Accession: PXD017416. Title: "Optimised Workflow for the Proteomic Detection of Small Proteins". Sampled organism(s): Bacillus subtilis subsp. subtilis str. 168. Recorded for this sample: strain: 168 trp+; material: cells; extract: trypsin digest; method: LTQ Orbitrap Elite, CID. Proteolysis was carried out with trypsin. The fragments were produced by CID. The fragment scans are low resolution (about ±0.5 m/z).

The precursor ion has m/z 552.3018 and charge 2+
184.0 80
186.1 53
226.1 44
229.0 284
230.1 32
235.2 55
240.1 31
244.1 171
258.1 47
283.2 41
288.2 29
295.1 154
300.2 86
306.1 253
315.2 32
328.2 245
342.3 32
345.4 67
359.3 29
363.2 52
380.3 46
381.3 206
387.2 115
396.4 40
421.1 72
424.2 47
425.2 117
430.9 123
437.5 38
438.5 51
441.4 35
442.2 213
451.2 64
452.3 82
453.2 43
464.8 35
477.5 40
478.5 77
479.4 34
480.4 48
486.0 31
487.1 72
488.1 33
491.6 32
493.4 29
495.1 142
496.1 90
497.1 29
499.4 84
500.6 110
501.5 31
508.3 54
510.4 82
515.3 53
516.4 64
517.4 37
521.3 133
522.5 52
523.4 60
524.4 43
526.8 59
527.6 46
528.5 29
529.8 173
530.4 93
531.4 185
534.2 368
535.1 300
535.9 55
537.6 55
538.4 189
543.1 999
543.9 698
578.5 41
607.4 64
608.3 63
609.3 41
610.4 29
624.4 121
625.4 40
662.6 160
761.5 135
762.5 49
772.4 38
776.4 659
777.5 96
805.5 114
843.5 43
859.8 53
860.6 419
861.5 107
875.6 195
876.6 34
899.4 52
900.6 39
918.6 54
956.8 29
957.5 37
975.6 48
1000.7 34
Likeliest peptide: [Carbamidomethyl]-GNVNIPAHPK [0.60] / something else [0.40]
Precursor neutral mass: 1102.589 Da
What each peak is: 229.0: b(2); 244.1: y(2); 300.2: a(3); 328.2: b(3); 363.2: y(3)-H2O; 381.3: y(3); 424.2: b(4)-H2O; 425.2: b(4)-NH3; 430.9: b(8)²⁺; 442.2: b(4); 452.3: y(4); 538.4: b(5)-NH3; 543.1: precursor-H2O²⁺; 662.6: y(6); 776.4: y(7); 777.5: y(7) M+1; 843.5: b(8)-NH3; 860.6: b(8); 861.5: b(8) M+1; 875.6: y(8); 876.6: y(8) M+1; 957.5: b(9)